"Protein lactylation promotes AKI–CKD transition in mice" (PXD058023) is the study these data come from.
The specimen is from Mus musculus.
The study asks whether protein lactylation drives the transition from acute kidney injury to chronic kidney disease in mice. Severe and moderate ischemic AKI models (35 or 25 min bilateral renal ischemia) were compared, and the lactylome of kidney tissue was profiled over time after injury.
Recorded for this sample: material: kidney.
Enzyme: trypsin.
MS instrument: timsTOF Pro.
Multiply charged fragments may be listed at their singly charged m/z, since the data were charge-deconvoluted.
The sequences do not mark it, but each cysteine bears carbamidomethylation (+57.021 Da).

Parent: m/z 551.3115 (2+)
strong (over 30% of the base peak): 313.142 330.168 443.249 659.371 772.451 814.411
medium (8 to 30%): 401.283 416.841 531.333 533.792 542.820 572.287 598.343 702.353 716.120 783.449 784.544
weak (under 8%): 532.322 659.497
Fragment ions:
y3	401.283
y5	659.371
y6	772.451
b2	330.168
b3	443.249
b4	572.287
b6	814.411
b2-NH3	313.142
Peptide: DK[hydroxyisobutyryl]LEEILR
Reliability: 0.45
Other contenders: DK[hydroxyisobutyryl]LEELIR, 0.45
I/L variants: identical fragment masses.